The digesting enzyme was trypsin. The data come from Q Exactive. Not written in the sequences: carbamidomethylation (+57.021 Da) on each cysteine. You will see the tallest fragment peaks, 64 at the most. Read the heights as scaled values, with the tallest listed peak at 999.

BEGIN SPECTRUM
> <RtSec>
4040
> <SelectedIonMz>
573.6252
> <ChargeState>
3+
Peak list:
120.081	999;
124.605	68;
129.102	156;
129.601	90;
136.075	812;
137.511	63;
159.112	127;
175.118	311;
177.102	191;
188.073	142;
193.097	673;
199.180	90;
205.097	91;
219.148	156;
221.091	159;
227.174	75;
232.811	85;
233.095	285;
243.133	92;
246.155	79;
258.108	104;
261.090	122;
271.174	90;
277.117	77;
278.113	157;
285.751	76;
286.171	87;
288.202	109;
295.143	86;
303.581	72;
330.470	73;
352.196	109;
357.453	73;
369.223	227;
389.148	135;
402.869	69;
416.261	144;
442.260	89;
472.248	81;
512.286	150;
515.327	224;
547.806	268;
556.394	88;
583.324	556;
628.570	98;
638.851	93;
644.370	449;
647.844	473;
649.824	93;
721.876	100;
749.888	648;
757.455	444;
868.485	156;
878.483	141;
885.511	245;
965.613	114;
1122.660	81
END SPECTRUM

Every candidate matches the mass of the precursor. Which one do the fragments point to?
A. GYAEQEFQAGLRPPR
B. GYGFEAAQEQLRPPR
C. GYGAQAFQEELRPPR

GYGFEAAQEQLRPPR (B). Looking at matched b and y ions, we get 4 for A, 9 for B and 5 for C.

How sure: 99%
Fragment ions: 120.08 (Imm-F), 136.08 (Imm-Y), 193.10 (a2), 749.89 (y13++), 583.32 (y10++), 647.84 (y11++), 175.12 (y1), 547.81 (y9++), 369.22 (y3), 177.10 (int(GF-CO)), 221.09 (b2), 278.11 (b3), 512.29 (y8++), 878.48 (y7-NH3), 352.20 (y3-NH3), 258.11 (int(QE)), 205.10 (int(GF)), 277.12 (int(FE))